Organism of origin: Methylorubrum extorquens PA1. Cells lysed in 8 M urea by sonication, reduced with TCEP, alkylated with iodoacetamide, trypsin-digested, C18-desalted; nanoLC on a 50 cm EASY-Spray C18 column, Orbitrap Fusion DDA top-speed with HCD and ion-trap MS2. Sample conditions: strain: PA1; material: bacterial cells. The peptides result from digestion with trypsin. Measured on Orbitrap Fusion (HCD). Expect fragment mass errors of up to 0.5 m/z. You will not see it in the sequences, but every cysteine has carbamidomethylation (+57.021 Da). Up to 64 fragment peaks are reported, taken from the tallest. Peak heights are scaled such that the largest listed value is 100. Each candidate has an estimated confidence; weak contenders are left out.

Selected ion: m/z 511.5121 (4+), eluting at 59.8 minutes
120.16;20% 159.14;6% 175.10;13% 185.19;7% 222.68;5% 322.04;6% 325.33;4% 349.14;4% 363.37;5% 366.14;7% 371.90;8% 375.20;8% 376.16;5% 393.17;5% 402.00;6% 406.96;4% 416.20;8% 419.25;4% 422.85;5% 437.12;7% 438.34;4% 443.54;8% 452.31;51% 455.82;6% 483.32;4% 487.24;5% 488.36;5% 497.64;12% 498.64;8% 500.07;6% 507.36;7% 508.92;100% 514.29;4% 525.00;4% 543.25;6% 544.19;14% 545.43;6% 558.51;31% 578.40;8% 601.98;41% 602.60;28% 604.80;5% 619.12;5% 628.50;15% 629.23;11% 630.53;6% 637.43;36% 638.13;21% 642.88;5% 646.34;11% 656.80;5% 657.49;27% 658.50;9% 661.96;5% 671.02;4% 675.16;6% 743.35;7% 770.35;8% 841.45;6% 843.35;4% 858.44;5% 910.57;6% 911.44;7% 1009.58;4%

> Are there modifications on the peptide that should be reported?
Negative.

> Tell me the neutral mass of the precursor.
It comes to 2042.019 Da, via (m/z − 1.00728) × 4.

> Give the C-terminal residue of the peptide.
The residue is arginine (R).

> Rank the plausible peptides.
1. DYHAGLIASVIGDRAEAER: 0.99

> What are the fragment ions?
175.10,y1 +R
375.20,y3 +AE
452.31,y8^2
508.92,y9^2 +I
558.51,y10^2 +V
601.98,y11^2 +S
637.43,y12^2 +A
416.20,b3 +DYH
544.19,b5 +AG
841.45,b8 +LIA
656.80,b13^2
628.50,y12-H2O^2
629.23,a6 or y12-NH3^2
770.35,b7 or b15^2

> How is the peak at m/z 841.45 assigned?
m/z 841.45: b8, the first 8 residues (DYHAGLIA), charge 1+.